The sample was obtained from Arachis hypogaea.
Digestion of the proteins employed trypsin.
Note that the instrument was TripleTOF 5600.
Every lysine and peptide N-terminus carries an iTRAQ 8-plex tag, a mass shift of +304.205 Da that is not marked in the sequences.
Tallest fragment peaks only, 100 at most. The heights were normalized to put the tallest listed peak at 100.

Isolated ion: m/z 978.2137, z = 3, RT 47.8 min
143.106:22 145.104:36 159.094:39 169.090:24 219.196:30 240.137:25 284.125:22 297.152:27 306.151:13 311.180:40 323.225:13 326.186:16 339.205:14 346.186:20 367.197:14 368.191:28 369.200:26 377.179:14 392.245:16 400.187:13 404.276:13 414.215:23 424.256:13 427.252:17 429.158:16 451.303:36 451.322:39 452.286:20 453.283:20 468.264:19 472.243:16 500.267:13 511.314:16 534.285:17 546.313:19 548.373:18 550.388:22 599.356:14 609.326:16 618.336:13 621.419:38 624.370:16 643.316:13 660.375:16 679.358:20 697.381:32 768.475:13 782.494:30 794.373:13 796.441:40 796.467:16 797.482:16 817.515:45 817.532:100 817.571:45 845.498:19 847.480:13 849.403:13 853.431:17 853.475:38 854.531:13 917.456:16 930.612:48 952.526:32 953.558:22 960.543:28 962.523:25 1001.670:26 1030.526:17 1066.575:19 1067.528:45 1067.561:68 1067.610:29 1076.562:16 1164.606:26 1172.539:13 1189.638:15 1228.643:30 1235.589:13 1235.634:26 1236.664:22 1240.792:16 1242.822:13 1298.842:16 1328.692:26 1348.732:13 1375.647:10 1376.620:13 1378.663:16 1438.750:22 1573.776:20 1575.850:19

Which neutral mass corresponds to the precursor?
It comes to 2931.619 Da, via (m/z − 1.00728) × 3.

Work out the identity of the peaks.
{"y1": 451.322, "y2": 550.388, "y3": 621.419, "y5": 817.532, "y6": 930.612, "y7": 1001.670, "y10": 1240.792, "b1": 392.245, "b4": 697.381, "b5": 796.441, "b6": 853.475, "b7": 952.526, "b8": 1067.561, "b9": 1164.606, "b10": 1235.634, "b11": 1348.732, "b4-H2O": 679.358, "a2": 511.314, "internal GPAA": 297.152, "internal PAAAI": 424.256}

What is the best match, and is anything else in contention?
SFSAVGVDPAIMGVGPAAAIPVAVK
Match probability: 99%